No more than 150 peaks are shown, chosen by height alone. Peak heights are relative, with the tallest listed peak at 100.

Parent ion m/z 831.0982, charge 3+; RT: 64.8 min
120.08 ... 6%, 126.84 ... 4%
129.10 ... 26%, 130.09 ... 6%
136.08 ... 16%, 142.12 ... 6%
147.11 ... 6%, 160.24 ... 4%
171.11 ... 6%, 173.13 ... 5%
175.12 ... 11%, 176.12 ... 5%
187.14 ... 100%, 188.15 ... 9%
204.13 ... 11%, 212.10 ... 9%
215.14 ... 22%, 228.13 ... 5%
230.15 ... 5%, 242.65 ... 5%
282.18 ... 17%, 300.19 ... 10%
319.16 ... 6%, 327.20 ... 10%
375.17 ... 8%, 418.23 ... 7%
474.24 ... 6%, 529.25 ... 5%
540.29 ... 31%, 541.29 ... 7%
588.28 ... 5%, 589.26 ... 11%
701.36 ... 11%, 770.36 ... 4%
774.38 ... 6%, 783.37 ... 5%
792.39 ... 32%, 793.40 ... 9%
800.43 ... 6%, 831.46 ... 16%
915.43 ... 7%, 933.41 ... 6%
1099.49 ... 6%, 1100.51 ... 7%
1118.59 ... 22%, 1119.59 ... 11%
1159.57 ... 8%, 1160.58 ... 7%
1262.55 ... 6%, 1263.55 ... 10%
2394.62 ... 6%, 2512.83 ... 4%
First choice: TLTSGNVSSHYLIPTKPNYVDGK
Certainty: probable, 90%
Elemental formula: C111H175N29O36 | Source protein: N-acetylmuramoyl-L-alanine amidase (PMI1600, B4EYB4) | Taxon: Proteus mirabilis | Order not shown by the fragments: T1-L2, T3-I13, P14-K16, P17-Y19
Marked peaks: 129.10 y1-H2O, 130.09 y1-NH3, 136.08 Imm-Y, 147.11 y1, 187.14 a2, 188.15 a2 iso1, 204.13 y2, 212.10 internal PN, 215.14 b2, 230.15 internal TK, 319.16 y3, 327.20 internal PTK, 375.17 internal PNY, 418.23 y4, 474.24 internal PNYV, 589.26 internal PNYVD, 701.36 internal PTKPNY, 774.38 y7-H2O, 792.39 y7, 1118.59 y10, 1119.59 y10 iso1

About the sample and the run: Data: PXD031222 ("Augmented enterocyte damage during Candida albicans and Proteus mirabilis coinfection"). Organisms in this study: Candida albicans and Proteus mirabilis HI4320. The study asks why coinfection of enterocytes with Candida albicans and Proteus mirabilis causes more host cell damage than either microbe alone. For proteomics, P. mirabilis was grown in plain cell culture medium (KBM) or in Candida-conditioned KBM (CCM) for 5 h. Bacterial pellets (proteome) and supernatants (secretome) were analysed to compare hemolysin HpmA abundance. The sample: strain: HI4320; medium: KBM cell culture medium; treatment: none (unconditioned medium); time: 5 h. Enzyme used for proteolysis: trypsin. Measurements were performed with Q Exactive HF as the instrument.